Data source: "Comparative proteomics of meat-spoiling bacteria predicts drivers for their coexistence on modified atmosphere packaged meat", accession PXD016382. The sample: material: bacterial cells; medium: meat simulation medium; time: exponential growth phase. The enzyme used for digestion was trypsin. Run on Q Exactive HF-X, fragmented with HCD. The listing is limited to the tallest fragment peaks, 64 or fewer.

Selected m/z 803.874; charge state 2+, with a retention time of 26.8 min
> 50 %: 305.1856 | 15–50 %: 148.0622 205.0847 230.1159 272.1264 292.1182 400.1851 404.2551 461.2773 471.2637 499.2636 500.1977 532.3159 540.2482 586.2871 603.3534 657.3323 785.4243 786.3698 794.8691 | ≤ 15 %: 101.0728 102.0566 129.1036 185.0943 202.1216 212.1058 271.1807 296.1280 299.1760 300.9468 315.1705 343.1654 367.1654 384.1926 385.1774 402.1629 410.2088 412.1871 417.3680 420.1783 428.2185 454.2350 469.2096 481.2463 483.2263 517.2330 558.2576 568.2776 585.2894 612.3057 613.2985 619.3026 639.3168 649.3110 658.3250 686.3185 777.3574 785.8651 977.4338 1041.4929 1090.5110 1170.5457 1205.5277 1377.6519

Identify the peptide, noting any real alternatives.
QTTADIKDANEQSGE
Match confidence: firm
Alternative assignments: none in contention

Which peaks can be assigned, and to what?
y1 (148.0622), y2 (205.0847), y3 (292.1182), y4 (420.1783), y9 (977.4338), y10 (1090.5110), b2 (230.1159), b5 (517.2330), b12^2 (658.3250), y4-H2O (402.1629), b2-H2O (212.1058), b4-H2O (384.1926), b4-NH3 (385.1774), b6-H2O (612.3057), b8-H2O^2 (428.2185), b10-NH3 (1041.4929), b11-NH3 (1170.5457), b11-H2O^2 (585.2894), b12-H2O^2 (649.3110), a1 (101.0728), a2 (202.1216), precursor-H2O^2 (794.8691), int. KDA (315.1705), imm(E) (102.0566)

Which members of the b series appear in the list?
b2, b5 and b12.

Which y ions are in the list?
y1, y2, y3, y4, y9 and y10.

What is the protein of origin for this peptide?
ABC transporter substrate-binding protein (KII88_04895, A0AB35FZ04, Leuconostoc gelidum), residues 428 to 442 (shared; other genes: 2).